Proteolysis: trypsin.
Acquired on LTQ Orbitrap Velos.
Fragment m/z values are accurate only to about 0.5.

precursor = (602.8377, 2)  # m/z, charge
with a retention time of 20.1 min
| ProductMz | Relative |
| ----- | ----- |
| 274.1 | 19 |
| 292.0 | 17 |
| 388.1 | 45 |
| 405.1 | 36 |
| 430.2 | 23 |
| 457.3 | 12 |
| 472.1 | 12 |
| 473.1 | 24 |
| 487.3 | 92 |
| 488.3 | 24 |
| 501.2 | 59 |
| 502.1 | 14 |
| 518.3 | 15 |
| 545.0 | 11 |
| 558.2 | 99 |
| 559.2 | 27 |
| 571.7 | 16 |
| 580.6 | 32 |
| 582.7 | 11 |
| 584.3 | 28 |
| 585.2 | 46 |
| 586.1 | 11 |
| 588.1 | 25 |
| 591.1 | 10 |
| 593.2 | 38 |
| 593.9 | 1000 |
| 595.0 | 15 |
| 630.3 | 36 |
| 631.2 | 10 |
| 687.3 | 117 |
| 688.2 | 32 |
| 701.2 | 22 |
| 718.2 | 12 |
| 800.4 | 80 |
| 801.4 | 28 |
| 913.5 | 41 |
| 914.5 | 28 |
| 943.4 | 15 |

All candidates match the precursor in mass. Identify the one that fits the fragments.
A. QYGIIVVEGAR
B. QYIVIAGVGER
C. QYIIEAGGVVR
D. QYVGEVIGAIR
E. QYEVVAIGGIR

Which one? C, QYIIEAGGVVR. Matched fragment ions of the b and y series: 4 for A, 8 for B, 12 for C, 3 for D and 4 for E.

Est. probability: 99%
Interpreted peaks: 388.1 = b3-NH3, 405.1 = b3, 430.2 = y4, 487.3 = y5, 488.3 = y5 M+1, 501.2 = b4-NH3, 502.1 = b4-NH3 M+1, 558.2 = y6, 559.2 = y6 M+1, 593.9 = p-H2O 2+, 630.3 = b5-NH3, 631.2 = b5-NH3 M+1, 687.3 = y7, 688.2 = y7 M+1, 701.2 = b6-NH3, 800.4 = y8, 801.4 = y8 M+1